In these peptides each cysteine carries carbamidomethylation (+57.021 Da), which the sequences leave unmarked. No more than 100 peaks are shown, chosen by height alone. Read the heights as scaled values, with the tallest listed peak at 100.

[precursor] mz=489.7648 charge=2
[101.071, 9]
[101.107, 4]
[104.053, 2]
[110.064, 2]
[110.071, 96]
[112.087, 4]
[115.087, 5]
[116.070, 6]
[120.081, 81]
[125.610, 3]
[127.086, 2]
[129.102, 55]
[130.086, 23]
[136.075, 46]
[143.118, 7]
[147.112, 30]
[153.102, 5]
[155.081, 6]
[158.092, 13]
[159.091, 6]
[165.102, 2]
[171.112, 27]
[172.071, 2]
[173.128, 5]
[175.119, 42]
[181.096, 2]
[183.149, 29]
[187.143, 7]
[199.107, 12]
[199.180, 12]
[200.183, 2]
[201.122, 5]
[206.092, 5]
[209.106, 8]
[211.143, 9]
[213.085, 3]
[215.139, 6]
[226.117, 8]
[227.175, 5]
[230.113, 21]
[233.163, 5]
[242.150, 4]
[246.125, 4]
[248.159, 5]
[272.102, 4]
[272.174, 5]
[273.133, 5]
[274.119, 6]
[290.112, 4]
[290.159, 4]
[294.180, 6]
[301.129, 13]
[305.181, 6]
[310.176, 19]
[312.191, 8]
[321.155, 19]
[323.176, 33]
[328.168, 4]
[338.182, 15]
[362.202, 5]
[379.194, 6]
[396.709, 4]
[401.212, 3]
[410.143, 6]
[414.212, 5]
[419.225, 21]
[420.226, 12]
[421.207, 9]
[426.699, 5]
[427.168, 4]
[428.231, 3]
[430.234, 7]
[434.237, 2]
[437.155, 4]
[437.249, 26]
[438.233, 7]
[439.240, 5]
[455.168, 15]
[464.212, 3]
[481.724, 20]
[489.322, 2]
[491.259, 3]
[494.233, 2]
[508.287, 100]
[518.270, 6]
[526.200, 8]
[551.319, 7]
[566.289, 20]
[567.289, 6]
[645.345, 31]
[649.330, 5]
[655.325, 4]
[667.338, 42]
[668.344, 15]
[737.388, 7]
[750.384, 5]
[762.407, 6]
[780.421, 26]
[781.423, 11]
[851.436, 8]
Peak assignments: 147.112 = y1 +K; 310.176 = y2 +Y; 667.338 = y5 +EDL; 780.421 = y6 +L; 199.107 = b2 +TP; 312.191 = b3 +L; 129.102 = y1-H2O; 130.086 = y1-NH3; 762.407 = y6-H2O; 430.234 = y7-H2O++; 181.096 = b2-H2O; 294.180 = b3-H2O; 171.112 = a2; 101.107 = immonium K; 136.075 = immonium Y; 668.344 = y5 M+1; 781.423 = y6 M+1
Assignment: TPLEDLYK
Est. probability: 0.85
Other candidates: something unlisted (0.15)
Theoretical neutral mass: 977.5070 Da
Precursor mass error: +8.3 ppm
Matched intensity: 27%
Cleavages seen: 4 of 7
Organism: Homo sapiens
Neutral mass: 977.515 Da

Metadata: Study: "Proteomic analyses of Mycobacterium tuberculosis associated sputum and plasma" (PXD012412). The study's record names Mycobacterium tuberculosis and Homo sapiens. Sample details: extract: FASP tryptic digest. Enzyme: trypsin. Run on Q Exactive, fragmented with HCD.